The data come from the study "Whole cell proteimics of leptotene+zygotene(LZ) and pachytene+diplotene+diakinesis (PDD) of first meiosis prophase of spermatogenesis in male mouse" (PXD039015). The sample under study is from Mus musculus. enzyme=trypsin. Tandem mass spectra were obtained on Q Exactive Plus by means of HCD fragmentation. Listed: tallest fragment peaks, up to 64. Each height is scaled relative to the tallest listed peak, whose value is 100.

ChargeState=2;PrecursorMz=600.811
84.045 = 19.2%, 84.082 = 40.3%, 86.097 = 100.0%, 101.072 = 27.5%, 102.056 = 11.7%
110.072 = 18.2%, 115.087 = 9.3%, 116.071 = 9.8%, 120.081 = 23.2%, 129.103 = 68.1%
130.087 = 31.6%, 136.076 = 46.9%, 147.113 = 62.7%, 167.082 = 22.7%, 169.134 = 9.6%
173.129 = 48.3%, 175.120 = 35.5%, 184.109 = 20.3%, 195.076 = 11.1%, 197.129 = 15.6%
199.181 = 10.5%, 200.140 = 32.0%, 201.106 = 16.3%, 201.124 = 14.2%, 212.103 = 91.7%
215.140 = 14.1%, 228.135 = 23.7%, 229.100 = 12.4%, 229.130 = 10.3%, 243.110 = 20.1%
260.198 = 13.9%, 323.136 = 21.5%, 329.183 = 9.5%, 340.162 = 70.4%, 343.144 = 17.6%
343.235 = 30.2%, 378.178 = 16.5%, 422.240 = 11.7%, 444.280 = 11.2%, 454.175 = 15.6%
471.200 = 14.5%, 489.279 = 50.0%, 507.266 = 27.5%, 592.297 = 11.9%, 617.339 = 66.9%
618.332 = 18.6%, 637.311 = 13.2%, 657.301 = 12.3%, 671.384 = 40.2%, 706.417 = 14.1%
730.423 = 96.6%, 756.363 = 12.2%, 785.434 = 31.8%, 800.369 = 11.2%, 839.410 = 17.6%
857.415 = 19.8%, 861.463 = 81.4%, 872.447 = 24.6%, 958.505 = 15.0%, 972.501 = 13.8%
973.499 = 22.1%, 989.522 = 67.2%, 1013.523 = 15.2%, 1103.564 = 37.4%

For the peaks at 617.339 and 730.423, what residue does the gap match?
With a residue mass of 113.084, leucine or isoleucine (L/I) matches the gap of 113.084.

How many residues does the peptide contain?
Peptide length = 10 residues.

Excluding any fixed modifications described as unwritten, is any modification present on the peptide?
No, nothing to report.

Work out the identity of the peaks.
175.120: y1
489.279: y4
617.339: y5
730.423: y6
861.463: y7
989.522: y8
1103.564: y9
212.103: b2
340.162: b3
471.200: b4
972.501: y8-NH3
195.076: b2-NH3
323.136: b3-NH3
454.175: b4-NH3
184.109: a2
592.297: parent-NH3^2
200.140: int(NL-CO)
228.135: int(NL)
243.110: int(NQ)
329.183: int(LQS)
84.045: imm. Q-NH3
86.097: imm. L/I
101.072: imm. Q

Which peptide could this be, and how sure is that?
PNQMLQSNLR (prob. 0.99)

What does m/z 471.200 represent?
The m/z 471.200 peak is b4, meaning the first 4 residues (PNQM), charge 1+.

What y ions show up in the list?
y1, y4, y5, y6, y7, y8 and y9.

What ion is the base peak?
m/z 86.097, ion imm. L/I, the immonium ion of leucine or isoleucine.